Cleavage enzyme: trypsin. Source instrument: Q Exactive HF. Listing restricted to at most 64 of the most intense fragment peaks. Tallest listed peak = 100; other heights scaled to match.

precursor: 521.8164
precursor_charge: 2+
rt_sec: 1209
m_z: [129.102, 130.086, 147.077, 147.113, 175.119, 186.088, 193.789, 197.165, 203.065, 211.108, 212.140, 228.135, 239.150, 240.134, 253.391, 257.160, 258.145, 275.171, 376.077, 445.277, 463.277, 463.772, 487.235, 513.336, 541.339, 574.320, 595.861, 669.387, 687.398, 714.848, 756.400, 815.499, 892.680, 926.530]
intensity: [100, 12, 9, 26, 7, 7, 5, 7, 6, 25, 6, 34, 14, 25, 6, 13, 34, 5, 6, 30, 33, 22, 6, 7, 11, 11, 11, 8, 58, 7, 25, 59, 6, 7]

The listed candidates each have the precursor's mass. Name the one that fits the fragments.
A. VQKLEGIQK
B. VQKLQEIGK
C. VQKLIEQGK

Answer: A
A count of matched b and y ions gives 7 for A, 5 for B and 5 for C.

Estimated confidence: firm
Identified fragments: 129.102 y1-H2O | 130.086 y1-NH3 | 147.113 y1 | 211.108 b2-NH3 | 228.135 b2 | 257.160 y2-H2O | 258.145 y2-NH3 | 275.171 y2 | 445.277 y4 | 463.277 y8-H2O++ | 463.772 y8-NH3++ | 574.320 y5 | 669.387 y6-H2O | 687.398 y6 | 815.499 y7 | 926.530 y8-NH3